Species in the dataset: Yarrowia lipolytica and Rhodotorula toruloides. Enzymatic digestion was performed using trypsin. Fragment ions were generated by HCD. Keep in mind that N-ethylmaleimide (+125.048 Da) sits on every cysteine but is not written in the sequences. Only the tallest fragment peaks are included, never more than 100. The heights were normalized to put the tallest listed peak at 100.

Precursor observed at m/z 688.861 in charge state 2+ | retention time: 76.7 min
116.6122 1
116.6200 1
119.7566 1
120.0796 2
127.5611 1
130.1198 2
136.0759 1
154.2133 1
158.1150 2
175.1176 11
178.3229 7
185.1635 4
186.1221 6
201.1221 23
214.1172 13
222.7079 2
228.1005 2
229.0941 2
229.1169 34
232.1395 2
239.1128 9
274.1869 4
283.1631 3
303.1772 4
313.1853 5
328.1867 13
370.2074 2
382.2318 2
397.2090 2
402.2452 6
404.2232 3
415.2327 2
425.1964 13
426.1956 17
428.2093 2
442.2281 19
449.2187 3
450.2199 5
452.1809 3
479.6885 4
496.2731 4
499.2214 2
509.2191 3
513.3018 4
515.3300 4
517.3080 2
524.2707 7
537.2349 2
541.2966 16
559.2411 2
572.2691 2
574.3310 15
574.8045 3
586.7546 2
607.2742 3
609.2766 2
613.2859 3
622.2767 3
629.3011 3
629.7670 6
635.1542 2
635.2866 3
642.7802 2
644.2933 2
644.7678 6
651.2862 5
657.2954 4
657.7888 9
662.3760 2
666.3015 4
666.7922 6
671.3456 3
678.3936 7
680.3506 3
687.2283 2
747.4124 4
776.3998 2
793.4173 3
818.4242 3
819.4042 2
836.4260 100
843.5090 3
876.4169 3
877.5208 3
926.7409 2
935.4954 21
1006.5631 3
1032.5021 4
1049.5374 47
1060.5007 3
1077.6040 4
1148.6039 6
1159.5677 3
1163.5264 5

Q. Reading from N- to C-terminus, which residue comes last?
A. That is arginine (R).

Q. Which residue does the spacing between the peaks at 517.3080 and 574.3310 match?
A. Difference 57.0230, in line with glycine (G) (residue mass 57.0215).

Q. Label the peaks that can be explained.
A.
175.1176 → y1+
232.1395 → y2+
303.1772 → y3+
404.2232 → y4+
517.3080 → y5+
574.3310 → y6+
836.4260 → y8+
935.4954 → y9+
1049.5374 → y10+
1148.6039 → y11+
574.8045 → y11++
229.1169 → b2+
328.1867 → b3+
442.2281 → b4+
541.2966 → b5+
818.4242 → y8-H2O+
819.4042 → y8-NH3+
1032.5021 → y10-NH3+
425.1964 → b4-NH3+
524.2707 → b5-NH3+
671.3456 → b6-NH3+
201.1221 → a2+
513.3018 → a5+
680.3506 → p-NH3++
186.1221 → internal VN-CO
214.1172 → internal VN
313.1853 → internal VNV
120.0796 → Imm-F

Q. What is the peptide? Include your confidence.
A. DLVNVFDGLTAGR (confidence 99%)

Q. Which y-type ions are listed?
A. y1, y2, y3, y4, y5, y6, y8, y9, y10 and y11.

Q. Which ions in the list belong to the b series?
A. b2, b3, b4 and b5.